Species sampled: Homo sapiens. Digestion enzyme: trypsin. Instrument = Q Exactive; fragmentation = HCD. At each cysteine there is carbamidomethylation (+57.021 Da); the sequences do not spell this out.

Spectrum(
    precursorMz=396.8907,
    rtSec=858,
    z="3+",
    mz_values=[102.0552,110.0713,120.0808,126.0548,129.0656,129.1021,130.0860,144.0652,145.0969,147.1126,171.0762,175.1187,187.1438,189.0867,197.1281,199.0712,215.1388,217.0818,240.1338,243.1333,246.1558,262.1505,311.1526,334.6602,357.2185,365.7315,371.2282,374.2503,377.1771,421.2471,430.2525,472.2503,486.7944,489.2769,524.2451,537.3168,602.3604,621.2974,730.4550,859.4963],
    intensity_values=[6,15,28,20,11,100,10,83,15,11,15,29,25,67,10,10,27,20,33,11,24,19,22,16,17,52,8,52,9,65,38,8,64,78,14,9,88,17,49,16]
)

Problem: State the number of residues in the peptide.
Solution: 10 residues long.

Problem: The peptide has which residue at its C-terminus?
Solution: It is arginine (R).

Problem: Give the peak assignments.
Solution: 602.3604 is y5; 489.2769 is y4; 189.0867 is a2; 421.2471 is y7-H2O++; 486.7944 is y8++; 365.7315 is y6++; 374.2503 is y3; 730.4550 is y6; 430.2525 is y7++; 175.1187 is y1; 215.1388 is int TL; 187.1438 is int TL-CO; 246.1558 is y2; 217.0818 is b2; 859.4963 is y7; 243.1333 is int LE; 199.0712 is b2-H2O; 197.1281 is int TL-H2O; 537.3168 is y9++; 371.2282 is int LEK; 102.0552 is Imm-E

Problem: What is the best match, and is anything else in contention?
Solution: DTLEKIDKAR (0.99)

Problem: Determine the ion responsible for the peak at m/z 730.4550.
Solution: m/z 730.4550, ion y6, the last 6 residues (KIDKAR), charge 1+.

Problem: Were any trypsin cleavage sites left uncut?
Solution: 2, on the C-terminal side of K5 and K8.

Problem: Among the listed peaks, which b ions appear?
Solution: b2.